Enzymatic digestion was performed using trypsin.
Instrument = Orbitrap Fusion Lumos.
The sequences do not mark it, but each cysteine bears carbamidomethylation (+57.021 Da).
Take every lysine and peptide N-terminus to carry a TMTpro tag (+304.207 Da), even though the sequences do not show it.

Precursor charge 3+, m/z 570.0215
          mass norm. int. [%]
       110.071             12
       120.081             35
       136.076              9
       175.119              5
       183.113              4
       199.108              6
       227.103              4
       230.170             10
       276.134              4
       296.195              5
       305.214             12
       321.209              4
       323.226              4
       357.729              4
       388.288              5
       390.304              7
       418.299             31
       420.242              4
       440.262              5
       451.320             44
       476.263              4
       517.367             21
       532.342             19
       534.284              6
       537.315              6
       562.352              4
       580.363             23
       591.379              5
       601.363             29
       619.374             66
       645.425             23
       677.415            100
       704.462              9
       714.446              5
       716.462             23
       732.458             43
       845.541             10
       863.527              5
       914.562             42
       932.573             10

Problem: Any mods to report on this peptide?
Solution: No.

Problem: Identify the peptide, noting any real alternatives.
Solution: LNSLLSVPEK (99%)

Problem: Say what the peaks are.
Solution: y1 451.320, y2 580.363, y3 677.415, b1 418.299, b2 532.342, b3 619.374, b4 732.458, b5 845.541, b6 932.573, y2-18 562.352, b3-18 601.363, b4-18 714.446, b6-18 914.562, a1 390.304, a3 591.379, a4 704.462, int. PE-28 199.108, int. PE 227.103, tag ion 305.214

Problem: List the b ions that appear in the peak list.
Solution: b1, b2, b3, b4, b5 and b6.

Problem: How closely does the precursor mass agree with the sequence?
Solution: Calculated m/z: 570.0215; error: -0.1 ppm.

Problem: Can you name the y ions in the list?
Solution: y1, y2 and y3.